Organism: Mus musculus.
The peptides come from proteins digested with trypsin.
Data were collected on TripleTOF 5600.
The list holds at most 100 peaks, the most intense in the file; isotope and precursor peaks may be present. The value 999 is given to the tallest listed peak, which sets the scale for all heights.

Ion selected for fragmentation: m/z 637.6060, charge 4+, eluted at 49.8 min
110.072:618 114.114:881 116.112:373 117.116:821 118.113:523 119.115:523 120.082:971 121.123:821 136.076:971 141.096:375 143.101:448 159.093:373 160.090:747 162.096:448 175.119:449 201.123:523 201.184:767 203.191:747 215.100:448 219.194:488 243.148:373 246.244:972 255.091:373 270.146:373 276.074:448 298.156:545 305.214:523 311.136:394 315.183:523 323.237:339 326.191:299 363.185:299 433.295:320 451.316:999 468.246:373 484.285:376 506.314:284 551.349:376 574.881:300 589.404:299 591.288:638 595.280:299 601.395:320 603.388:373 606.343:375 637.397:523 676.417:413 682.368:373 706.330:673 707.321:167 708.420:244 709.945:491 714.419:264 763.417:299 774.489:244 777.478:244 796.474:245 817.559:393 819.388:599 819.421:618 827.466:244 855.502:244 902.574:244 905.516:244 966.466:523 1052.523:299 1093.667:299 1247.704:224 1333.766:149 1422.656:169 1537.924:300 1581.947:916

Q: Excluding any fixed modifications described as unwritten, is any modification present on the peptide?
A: Yes, record an iTRAQ 8-plex tag on the N-terminus and an iTRAQ 8-plex tag on K1.

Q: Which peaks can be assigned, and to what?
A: 114.114 reporter ion, 116.112 reporter ion, 117.116 reporter ion, 118.113 reporter ion, 119.115 reporter ion, 136.076 Imm-Y, 175.119 y1, 363.185 y3, 433.295 b2++, 574.881 b5++, 591.288 y5, 603.388 b6++, 706.330 y6, 709.945 b8++, 819.388 y7, 966.466 y8, 1581.947 b9

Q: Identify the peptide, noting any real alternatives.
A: [iTRAQ8plex]-K[iTRAQ8plex]QLVAGVNYFLDVEMGR
Conf.: 99%

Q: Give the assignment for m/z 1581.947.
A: The peak at m/z 1581.947 comes from b9, that is, the first 9 residues (KQLVAGVNY), charge 1+.

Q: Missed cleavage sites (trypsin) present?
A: The peptide has 1, after K1.

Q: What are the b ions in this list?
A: b2, b5, b6, b8 and b9.